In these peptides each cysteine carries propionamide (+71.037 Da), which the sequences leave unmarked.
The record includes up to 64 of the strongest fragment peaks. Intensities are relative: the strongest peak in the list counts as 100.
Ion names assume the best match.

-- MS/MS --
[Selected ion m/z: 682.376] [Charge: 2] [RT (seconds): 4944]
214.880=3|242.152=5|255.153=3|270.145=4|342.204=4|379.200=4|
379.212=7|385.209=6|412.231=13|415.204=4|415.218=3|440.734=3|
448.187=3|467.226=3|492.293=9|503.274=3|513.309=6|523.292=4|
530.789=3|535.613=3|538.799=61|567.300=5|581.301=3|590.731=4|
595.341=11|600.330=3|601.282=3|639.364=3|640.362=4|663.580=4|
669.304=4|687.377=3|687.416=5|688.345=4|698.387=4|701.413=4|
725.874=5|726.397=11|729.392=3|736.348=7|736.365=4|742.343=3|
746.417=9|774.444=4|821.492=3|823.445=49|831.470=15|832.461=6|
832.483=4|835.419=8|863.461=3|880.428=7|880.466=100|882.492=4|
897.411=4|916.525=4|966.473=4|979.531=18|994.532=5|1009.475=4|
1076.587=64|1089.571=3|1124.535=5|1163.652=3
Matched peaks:
* 379.21 = y3 +GFR
* 492.29 = y4 +L
* 639.36 = y5 +F
* 726.40 = y6 +S
* 823.45 = y7 +P
* 412.23 = y7(2+)
* 880.47 = y8 +G
* 440.73 = y8(2+)
* 979.53 = y9 +V
* 1076.59 = y10 +P
* 538.80 = y10(2+)
* 595.34 = y11(2+) +L
* 385.21 = b4
* 270.15 = b3-18
* 523.29 = b6-18
What it could be:
* SSLPVGPSFLGFR: 99%
Modifications: none; Bonds covered: 9 of 12; Specificity: one end was not made by the enzyme; Order not shown by the fragments: G11-R13

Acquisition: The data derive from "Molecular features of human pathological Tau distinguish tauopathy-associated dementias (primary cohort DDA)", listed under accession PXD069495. The sample derives from Homo sapiens. Protease for the digest: trypsin. Source instrument: timsTOF Pro.